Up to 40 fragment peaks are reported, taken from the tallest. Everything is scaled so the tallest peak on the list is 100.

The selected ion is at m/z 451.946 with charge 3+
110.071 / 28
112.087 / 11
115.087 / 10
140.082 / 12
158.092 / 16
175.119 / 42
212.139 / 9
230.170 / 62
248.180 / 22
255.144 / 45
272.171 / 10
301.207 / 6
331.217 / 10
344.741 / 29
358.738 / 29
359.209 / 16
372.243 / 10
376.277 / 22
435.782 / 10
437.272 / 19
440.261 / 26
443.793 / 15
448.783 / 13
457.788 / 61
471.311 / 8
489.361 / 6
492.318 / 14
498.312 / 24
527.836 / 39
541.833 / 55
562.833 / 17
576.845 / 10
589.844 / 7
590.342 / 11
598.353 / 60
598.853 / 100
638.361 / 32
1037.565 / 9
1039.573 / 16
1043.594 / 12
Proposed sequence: [TMT6plex]-EK[TMT6plex]PTPAPR
Match confidence: 0.99
Alternative assignments: none found
PTMs: a TMT 6/10/11-plex tag on the N-terminus and a TMT 6/10/11-plex tag on K2
Formula: C55[13C]8H106N14[15N]2O16
Monoisotopic mass: 1352.8182 Da
Cleavages seen: 5 of 7
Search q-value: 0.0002
Protein: NADH dehydrogenase [ubiquinone] 1 alpha subcomplex assembly factor 4 (NDUFAF4, E1C7K8)
Location: 25-32
Neutral mass: 1352.816 Da
Residues the ladder does not order: P3-T4, P5-A6
Fragment annotation: 175.119 = y1, 272.171 = y2, 440.261 = y4, 638.361 = y6, 498.312 = y7^2+, 359.209 = b1, 358.738 = b2^2+, 457.788 = b4^2+, 541.833 = b6^2+, 158.092 = y1-NH3, 255.144 = y2-NH3, 448.783 = b4-H2O^2+, 331.217 = a1, 112.087 = immonium R-NH3, 230.170 = whole tag

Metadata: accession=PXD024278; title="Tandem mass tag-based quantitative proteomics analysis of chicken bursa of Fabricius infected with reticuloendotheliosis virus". Species sampled: Gallus gallus. Experimental condition: strain: specific-pathogen-free chicken; material: bursa of Fabricius; fraction: 5. The sample was digested using trypsin. Spectra from Q Exactive Plus, fragmentation method HCD.